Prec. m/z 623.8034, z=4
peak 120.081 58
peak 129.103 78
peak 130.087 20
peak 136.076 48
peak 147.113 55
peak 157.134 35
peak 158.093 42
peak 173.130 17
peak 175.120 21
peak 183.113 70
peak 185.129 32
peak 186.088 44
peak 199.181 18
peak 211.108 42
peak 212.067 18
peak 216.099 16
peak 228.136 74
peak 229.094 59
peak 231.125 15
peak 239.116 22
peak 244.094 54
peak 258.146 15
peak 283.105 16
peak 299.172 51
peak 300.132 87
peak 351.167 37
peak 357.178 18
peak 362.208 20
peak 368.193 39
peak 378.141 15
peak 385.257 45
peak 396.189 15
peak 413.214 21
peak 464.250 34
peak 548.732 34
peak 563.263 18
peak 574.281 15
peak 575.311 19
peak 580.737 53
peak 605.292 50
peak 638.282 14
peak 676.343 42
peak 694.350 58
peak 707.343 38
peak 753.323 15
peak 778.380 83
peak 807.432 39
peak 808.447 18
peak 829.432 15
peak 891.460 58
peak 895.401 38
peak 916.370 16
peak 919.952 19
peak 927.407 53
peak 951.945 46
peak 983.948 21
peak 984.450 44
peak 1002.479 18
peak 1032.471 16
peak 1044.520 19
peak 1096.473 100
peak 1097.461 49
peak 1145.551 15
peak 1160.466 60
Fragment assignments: 147.113 (y1 +K), 362.208 (y3 +SQ), 638.282 (y5 +EM[Oxidation]), 753.323 (y6 +D), 916.370 (y7 +Y), 1160.466 (y9 +PM[Oxidation]), 580.737 (y9++), 927.407 (y15++), 983.948 (y16++ +L), 228.136 (b2 +LN), 413.214 (b4 +NA), 129.103 (y1-H2O), 130.087 (y1-NH3), 258.146 (y2-NH3), 574.281 (y5-CH4SO), 548.732 (y9-CH4SO++), 951.945 (y16-CH4SO++), 211.108 (b2-NH3), 396.189 (b4-NH3), 299.172 (int(NAI)), 300.132 (int(NNA)), 136.076 (imm. Y), 984.450 (y16++ 13C)
Match: LNNAILAEDKHLPM[Oxidation]YDEM[Oxidation]SQK, 0.99
Chemical formula: C106H170N28O37S2 | Precursor mass error: +4.9 ppm | Explained intensity: 38% | Cleavages seen: 10 of 20 | Measured neutral mass: 2491.184 Da

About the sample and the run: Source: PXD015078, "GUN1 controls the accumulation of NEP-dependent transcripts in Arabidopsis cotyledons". Derived from Arabidopsis thaliana. Recorded for this sample: strain: Col-0; genotype: wild type; material: seedlings (cotyledons); treatment: lincomycin; time: 6 days after sowing; extract: soluble protein fraction. Cleaved with trypsin. The data come from Q Exactive.